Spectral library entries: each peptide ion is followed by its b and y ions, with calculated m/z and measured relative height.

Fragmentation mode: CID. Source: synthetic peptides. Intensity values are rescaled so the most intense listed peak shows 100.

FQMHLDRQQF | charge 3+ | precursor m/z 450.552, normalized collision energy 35
166.086	30	y1
272.620	2	b4++
276.134	20	b2
294.145	4	y2
329.163	4	b5++
347.169	1	y5++
386.676	9	b6++
403.711	12	y6++
407.175	5	b3
422.203	11	y3
464.727	1	b7++
472.241	6	y7++
528.756	4	b8++
537.761	100	y8++
544.234	6	b4
578.305	5	y4
592.785	37	b9++
601.790	22	y9++
693.331	5	y5
806.416	4	y6

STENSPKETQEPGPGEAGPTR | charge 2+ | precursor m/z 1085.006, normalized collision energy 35
430.241	5	y4
501.278	10	y5
519.205	3	b5
630.321	1	y6
713.334	12	y14++
744.352	2	b7
777.381	3	y15++
784.395	7	y8
825.908	18	y16++
834.871	1	b16++
841.416	8	y9
869.424	6	y17++
873.395	7	b8
926.445	11	y18++
938.469	100	y10
974.443	3	b9
990.966	3	y19++
1041.490	3	y20++
1067.512	37	y11
1102.501	3	b10
1195.570	5	y12
1231.544	28	b11
1296.618	25	y13
1328.596	2	b12
1385.618	3	b13
1425.661	12	y14
1553.755	3	y15
1650.808	14	y16
1668.735	10	b16
1737.840	1	y17
1739.772	4	b17
1994.894	2	b20

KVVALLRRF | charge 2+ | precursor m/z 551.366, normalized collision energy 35
322.187	2	y2
437.785	3	y7++
468.827	18	b8++
478.288	100	y3
487.319	2	y8++
511.360	2	b5
624.444	1	b6
780.545	4	b7

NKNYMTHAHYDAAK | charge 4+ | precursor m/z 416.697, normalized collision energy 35
147.113	5	y1
218.150	3	y2
243.145	5	b2
284.142	34	y5++
289.187	31	y3
304.816	15	y8+++
326.150	3	b5++
338.498	17	y9+++
352.672	2	y6++
357.188	10	b3
366.503	15	b9+++
376.673	3	b6++
382.178	10	y10+++
388.190	31	y7++
404.214	78	y4
420.857	2	b10+++
436.533	15	y11+++
445.203	3	b7++
456.720	37	y8++
459.200	39	b11+++
474.547	17	y12+++
480.721	7	b8++
482.879	31	b12+++
506.558	14	b13+++
507.244	100	y9++
517.245	24	y13+++
520.251	53	b4
549.251	46	b9++
567.277	19	y5
572.764	29	y10++
651.292	5	b5
654.296	5	y11++
688.296	3	b11++
704.336	7	y6
711.317	3	y12++
723.815	12	b12++
775.373	10	y7